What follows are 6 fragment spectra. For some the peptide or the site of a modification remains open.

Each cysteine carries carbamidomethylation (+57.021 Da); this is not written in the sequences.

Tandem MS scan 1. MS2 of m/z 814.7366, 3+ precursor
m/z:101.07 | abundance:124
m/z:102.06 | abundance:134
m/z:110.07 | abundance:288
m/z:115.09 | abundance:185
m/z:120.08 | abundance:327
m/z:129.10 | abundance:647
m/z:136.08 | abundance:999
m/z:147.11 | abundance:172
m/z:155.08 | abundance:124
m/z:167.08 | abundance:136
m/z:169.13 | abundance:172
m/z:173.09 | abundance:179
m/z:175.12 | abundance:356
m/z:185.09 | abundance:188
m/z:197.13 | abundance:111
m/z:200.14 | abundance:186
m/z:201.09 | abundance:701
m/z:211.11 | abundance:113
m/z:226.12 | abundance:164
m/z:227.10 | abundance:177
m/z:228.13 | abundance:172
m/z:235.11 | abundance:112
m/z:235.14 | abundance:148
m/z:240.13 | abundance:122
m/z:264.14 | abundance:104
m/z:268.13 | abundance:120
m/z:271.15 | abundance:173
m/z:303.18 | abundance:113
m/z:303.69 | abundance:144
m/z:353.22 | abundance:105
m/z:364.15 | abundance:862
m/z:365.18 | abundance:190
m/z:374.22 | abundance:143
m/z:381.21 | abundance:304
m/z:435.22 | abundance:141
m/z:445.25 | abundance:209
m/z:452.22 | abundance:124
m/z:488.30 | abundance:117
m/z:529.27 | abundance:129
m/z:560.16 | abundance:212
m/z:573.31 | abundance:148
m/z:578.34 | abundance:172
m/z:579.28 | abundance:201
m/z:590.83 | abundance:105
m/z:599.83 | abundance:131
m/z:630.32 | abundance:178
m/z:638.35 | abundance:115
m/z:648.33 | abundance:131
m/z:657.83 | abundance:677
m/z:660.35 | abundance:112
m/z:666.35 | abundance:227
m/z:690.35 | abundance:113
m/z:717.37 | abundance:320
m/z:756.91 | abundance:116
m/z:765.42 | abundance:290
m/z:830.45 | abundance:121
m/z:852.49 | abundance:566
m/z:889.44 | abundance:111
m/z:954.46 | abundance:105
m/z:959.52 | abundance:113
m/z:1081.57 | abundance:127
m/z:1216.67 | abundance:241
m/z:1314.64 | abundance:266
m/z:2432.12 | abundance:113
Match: no reliable match
Precursor neutral mass: 2441.188 Da

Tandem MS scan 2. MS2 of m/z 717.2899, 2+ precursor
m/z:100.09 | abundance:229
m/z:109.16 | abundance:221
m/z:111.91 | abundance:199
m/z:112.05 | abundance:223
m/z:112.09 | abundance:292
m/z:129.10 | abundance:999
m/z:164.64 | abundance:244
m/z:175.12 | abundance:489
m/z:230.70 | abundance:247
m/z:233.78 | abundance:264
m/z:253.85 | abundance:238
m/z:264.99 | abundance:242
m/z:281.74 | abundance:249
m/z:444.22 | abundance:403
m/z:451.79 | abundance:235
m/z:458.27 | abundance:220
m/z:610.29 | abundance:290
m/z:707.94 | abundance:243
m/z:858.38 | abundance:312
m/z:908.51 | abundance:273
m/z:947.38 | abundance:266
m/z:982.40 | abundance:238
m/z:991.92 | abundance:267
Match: unidentified
Precursor neutral mass: 1432.565 Da

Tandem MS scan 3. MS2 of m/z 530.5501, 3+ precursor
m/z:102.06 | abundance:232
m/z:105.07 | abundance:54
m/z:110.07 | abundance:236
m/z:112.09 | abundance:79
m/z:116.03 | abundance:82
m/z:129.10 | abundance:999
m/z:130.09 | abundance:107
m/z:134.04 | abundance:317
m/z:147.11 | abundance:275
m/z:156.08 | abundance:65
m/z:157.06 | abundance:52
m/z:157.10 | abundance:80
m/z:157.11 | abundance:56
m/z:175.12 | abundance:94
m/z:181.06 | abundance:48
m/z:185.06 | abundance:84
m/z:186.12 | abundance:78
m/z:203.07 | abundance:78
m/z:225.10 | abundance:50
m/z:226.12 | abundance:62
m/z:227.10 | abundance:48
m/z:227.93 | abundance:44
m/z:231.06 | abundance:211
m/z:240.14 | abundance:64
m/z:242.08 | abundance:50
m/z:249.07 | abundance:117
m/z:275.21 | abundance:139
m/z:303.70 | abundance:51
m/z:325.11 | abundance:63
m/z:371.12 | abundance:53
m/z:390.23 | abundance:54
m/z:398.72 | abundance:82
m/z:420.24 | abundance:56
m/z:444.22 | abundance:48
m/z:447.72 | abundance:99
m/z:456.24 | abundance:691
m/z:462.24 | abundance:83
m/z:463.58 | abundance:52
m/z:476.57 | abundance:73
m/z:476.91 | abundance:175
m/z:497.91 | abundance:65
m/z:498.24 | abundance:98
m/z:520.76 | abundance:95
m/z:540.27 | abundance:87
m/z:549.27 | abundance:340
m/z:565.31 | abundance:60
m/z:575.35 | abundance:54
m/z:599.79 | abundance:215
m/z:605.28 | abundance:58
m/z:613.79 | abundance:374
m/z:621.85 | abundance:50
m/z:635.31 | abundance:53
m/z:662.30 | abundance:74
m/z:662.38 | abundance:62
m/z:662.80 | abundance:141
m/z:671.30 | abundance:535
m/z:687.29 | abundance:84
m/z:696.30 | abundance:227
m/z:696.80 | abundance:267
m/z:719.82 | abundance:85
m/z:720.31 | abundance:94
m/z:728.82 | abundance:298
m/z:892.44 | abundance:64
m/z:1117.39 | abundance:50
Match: unassigned
Precursor neutral mass: 1588.628 Da

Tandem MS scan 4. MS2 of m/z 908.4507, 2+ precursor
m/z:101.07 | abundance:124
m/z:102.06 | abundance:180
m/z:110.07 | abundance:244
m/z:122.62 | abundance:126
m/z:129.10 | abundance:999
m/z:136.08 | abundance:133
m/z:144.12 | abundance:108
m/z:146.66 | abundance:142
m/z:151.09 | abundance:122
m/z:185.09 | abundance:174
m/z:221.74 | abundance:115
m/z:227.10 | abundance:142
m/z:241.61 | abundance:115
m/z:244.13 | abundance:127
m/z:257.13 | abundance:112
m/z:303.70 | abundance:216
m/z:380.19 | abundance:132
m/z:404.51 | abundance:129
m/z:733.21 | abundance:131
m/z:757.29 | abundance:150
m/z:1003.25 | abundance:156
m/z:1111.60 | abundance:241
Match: no confident match
Precursor neutral mass: 1814.887 Da

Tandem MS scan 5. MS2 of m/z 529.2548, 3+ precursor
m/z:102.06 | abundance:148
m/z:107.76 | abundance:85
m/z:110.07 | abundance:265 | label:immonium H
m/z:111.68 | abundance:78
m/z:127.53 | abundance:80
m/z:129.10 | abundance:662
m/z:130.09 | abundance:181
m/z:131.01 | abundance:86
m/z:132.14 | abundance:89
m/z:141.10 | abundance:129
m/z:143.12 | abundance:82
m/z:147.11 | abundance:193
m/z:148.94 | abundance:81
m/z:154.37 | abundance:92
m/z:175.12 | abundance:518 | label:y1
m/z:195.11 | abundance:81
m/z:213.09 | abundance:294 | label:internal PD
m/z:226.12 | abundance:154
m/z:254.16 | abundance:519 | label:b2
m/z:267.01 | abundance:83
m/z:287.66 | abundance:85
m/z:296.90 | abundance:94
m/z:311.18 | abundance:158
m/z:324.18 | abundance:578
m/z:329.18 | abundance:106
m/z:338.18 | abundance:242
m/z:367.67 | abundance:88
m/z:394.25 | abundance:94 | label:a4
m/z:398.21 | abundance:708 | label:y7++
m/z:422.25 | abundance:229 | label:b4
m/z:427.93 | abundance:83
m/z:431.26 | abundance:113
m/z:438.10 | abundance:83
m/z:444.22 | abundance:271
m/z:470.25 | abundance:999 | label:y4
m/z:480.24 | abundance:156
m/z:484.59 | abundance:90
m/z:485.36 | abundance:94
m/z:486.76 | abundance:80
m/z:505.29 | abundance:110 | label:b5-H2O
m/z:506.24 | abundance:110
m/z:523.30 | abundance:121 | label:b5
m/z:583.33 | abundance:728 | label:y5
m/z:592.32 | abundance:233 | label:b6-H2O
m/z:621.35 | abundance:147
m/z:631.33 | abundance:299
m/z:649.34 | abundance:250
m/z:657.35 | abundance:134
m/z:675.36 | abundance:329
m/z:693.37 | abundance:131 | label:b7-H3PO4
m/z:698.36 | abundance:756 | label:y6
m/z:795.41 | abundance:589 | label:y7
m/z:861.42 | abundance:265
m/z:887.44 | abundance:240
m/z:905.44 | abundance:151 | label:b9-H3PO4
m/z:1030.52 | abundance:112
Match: PRPATST[+79.9663]PDLASHR (low); else PRPATS[+79.9663]TPDLASHR (low)
Organism: Homo sapiens; Precursor neutral mass: 1584.743 Da

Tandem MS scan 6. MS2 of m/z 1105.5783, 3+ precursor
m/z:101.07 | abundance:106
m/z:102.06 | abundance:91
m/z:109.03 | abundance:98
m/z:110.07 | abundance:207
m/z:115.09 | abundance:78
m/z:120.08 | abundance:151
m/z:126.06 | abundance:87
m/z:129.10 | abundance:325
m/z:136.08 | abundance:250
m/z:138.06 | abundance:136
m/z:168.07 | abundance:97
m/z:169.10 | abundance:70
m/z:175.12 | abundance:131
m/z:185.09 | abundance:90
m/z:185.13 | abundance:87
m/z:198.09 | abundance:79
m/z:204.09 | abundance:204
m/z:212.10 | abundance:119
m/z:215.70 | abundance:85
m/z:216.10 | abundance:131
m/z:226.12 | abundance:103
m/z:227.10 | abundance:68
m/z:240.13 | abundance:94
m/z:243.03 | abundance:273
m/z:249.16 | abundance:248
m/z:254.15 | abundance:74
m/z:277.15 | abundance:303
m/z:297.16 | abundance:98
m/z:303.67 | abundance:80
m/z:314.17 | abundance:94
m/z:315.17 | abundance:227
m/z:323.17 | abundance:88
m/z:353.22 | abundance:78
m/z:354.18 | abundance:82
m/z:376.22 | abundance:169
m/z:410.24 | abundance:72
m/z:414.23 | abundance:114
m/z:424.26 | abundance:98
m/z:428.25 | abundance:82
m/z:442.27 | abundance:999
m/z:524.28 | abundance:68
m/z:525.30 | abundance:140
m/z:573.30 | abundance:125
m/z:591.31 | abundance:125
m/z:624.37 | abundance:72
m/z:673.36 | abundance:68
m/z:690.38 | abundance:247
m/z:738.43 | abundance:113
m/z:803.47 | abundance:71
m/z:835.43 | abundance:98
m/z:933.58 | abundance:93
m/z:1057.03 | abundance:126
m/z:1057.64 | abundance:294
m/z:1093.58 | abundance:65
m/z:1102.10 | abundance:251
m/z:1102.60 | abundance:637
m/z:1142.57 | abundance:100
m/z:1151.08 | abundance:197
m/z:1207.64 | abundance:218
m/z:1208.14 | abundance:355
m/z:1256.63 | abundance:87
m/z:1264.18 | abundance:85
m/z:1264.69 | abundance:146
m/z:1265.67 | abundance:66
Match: unassigned
Precursor neutral mass: 3313.713 Da

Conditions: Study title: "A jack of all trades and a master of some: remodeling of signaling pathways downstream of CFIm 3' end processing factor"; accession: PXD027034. The sample is from Homo sapiens. The study examines the signalling pathways downstream of the mammalian 3' end processing factor CFIm. Human cell lines with siRNA knockdown or stable overexpression of CFIm25 (NUDT21) or CFIm68 (CPSF6) were profiled by multi-omics, including TMT-labelled proteome and phosphoproteome analysis. These runs are phosphopeptide-enriched TMT pools that each combine several conditions. Urea lysis, reduction and alkylation, Lys-C/trypsin digestion, C18 desalting, TMT 6-plex labelling, IMAC phosphopeptide enrichment; nano-LC C18 90 min gradient, Q Exactive HF, top-10 data-dependent acquisition. MS instrument: Q Exactive HF.